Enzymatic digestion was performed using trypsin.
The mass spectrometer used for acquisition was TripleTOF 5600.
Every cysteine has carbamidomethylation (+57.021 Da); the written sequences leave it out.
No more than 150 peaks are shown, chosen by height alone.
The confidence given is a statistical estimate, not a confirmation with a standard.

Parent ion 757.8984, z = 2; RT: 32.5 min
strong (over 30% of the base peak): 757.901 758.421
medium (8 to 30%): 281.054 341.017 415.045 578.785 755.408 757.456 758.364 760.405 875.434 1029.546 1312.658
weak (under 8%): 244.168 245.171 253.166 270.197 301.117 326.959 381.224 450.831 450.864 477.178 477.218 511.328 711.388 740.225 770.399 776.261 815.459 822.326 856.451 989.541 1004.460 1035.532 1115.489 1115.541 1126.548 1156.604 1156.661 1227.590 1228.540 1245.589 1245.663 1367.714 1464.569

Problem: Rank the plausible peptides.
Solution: LRQLEDEQNTLR (0.99)

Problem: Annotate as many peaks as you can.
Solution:
y6 760.41
y7 875.43
y8 1004.46
y10 1245.59
b2 270.20
b4 511.33
b6 755.41
b9 1126.55
b10 1227.59
b2-NH3 253.17
b3-NH3 381.22
p(2+) 757.90